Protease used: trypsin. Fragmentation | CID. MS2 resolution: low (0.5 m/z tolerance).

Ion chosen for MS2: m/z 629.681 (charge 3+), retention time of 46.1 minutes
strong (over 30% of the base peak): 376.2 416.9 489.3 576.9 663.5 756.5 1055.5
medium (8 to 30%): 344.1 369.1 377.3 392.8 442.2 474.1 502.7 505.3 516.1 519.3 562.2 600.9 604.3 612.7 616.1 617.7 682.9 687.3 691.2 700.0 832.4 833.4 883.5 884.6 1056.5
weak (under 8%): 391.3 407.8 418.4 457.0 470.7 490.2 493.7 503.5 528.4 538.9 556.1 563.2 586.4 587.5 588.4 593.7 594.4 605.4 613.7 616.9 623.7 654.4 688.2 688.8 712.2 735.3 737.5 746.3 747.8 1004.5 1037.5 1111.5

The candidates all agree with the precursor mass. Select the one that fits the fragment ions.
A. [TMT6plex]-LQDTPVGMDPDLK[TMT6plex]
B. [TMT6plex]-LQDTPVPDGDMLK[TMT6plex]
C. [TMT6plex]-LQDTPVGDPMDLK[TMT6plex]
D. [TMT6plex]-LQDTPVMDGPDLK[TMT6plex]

Answer C: [TMT6plex]-LQDTPVGDPMDLK[TMT6plex]. Matching the b and y ions to the spectrum gives 10 for A, 9 for B, 14 for C and 9 for D.

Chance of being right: 99%
Fragment assignments: {"344.1": "b4 2+", "376.2": "y1", "377.3": "y1 M+1", "392.8": "b5 2+", "416.9": "y5 2+", "442.2": "b6 2+", "474.1": "y6 2+", "489.3": "y2", "490.2": "y2 M+1", "502.7": "y7 2+", "519.3": "b8-H2O 2+", "528.4": "b8 2+", "576.9": "b9 2+", "600.9": "y9 2+", "604.3": "y3", "605.4": "y3 M+1", "687.3": "b4", "688.2": "b4 M+1", "700.0": "b11 2+ or y11-H2O 2+", "735.3": "y4", "756.5": "b12 2+", "832.4": "y5", "833.4": "y5 M+1", "883.5": "b6", "884.6": "b6 M+1", "1004.5": "y7", "1037.5": "b8-H2O", "1055.5": "b8", "1056.5": "b8 M+1"}